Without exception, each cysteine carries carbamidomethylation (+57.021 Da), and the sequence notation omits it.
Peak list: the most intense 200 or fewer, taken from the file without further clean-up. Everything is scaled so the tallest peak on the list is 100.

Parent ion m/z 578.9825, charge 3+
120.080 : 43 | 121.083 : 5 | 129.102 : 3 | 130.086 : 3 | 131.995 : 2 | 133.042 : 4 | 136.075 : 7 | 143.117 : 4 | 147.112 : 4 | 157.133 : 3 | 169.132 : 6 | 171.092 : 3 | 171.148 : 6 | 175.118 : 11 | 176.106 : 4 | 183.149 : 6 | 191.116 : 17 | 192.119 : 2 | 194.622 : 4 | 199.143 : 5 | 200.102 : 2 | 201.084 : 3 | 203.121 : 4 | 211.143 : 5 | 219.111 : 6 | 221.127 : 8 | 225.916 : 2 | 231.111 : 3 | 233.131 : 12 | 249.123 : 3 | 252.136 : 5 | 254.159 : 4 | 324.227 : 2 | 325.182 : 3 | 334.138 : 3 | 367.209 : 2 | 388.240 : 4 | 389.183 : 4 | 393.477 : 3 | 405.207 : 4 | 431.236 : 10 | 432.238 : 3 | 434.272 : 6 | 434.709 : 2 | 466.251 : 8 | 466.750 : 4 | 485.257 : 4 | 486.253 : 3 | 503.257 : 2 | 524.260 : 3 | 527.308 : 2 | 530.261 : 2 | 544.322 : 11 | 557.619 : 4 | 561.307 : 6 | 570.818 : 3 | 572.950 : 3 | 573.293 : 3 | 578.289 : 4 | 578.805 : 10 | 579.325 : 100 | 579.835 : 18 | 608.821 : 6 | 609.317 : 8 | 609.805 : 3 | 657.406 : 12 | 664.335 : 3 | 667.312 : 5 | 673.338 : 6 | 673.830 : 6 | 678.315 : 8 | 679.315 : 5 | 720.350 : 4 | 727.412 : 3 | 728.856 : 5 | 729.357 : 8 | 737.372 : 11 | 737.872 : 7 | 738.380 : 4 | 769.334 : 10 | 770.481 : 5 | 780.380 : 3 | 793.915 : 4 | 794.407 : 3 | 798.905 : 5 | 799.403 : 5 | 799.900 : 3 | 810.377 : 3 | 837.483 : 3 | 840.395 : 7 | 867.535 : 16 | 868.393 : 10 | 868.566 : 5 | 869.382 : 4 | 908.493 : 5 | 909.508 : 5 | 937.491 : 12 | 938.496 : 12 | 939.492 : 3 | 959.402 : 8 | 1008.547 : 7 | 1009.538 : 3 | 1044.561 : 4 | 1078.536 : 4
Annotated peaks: 867.535 y8, 657.406 y6, 175.118 y1, 544.322 y5, 868.393 b7, 431.236 y4, 769.334 b6, 840.395 a7, 434.272 y8++, 770.481 y7, 254.159 b2, 133.042 Imm-C(cam), 1078.536 b9, 432.238 y4 M+1, 434.709 b7++, 324.227 internal-PLL
Candidate peptides:
1. RPEPECVPLLLGQAR [99%]
Mods: only the fixed ones; Mass error: +0.6 ppm; Explained intensity: 17%; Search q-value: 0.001; Measured neutral mass: 1733.926 Da; Order not shown by the fragments: R1-P2, E3-C6, G12-A14

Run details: The protein sample was treated with trypsin for digestion. The mass spectrometer used was Orbitrap Exploris 480, with HCD as the fragmentation method.